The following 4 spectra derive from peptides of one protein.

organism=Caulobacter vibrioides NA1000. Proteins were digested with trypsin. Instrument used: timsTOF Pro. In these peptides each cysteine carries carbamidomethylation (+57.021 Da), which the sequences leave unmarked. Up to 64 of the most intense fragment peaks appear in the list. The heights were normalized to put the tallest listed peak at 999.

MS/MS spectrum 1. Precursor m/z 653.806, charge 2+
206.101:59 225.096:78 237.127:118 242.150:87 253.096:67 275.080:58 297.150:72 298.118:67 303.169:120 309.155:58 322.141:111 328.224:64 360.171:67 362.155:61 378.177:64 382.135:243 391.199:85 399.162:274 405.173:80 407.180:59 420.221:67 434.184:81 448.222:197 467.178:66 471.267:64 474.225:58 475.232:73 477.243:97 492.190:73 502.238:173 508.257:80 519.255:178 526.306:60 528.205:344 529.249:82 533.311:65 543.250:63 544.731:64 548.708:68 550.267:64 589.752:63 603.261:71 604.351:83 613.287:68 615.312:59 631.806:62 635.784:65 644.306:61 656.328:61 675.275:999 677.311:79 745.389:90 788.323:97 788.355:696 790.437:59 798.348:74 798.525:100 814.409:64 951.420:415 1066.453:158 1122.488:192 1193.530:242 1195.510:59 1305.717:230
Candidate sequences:
1. LAGNYLFEQHD 99%
Matched peaks: 675.28 y5, 788.36 y6, 951.42 y7, 528.21 y4, 399.16 y3, 382.14 y3-17, 1193.53 y10, 448.22 int. GNYL, 1122.49 y9, 519.26 b5, 242.15 b3, 391.20 int. NYL, 253.10 y2-18, 615.31 b6-17

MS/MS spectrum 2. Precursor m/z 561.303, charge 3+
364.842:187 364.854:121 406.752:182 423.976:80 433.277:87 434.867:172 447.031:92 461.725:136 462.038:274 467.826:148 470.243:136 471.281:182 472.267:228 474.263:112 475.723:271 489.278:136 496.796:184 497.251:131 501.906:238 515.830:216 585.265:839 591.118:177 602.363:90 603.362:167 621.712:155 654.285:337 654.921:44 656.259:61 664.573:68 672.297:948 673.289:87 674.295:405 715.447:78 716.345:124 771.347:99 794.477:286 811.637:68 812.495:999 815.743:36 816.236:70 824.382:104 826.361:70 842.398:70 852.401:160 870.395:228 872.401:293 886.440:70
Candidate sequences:
1. RDPTN[+0.9840]SPTPLIQVSR 98%
Matched peaks: 812.50 y7, 672.30 b6, 585.27 b5, 654.29 b6-18, 870.40 b8, 496.80 y9-18(2+), 406.75 y7(2+), 470.24 b4, 489.28 y4, 602.36 y5, 715.45 y6, 842.40 a8

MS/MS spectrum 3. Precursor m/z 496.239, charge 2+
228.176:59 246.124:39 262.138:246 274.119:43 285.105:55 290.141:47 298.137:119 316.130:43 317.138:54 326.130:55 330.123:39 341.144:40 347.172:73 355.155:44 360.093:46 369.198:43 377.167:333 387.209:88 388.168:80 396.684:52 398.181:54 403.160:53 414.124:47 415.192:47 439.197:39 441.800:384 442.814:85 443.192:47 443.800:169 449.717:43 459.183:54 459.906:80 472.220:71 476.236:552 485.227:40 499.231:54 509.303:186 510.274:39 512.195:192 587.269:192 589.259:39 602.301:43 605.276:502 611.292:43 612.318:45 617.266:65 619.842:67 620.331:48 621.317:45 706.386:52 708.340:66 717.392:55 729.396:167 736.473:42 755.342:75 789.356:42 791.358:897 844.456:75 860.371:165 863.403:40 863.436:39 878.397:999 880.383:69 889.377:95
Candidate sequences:
1. LSWEVN[+0.9840]DK 99%
Matched peaks: 878.40 y7, 791.36 y6, 476.24 y4, 605.28 y5, 377.17 y3, 262.14 y2, 587.27 y5-18, 860.37 y7-18, 387.21 b3, 403.16 int. SWE, 316.13 int. WE, 274.12 int. SW, 369.20 b3-18, 246.12 int. SW-28

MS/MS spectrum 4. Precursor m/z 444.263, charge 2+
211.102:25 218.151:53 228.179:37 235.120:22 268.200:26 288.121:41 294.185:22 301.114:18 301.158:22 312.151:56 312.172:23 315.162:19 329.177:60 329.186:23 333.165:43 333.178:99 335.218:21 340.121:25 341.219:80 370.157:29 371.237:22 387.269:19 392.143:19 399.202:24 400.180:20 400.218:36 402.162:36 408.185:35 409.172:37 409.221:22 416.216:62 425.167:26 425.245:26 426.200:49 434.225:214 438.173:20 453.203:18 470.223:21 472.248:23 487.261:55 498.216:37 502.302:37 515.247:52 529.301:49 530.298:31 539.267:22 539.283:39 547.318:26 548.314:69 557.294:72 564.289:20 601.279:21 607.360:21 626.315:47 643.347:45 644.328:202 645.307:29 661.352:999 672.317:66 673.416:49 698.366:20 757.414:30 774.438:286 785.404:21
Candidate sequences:
1. LINLTDAK 99%
Matched peaks: 661.35 y6, 774.44 y7, 434.23 y4, 644.33 y6-17, 333.18 y3, 341.22 b3, 416.22 y4-18, 218.15 y2, 529.30 y5-18, 643.35 y6-18, 288.12 int. TDA, 757.41 y7-17, 329.19 int. NLT

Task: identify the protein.
TonB-dependent outer membrane receptor ChvT (chvT, A0A0H3CCA6).

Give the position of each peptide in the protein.
RDPTNSPTPLIQVSR (53-67), LINLTDAK (783-790), LAGNYLFEQHD (948-958), LSWEVNDK (986-993).

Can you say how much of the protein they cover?
They cover 42 of 1093 residues (4%).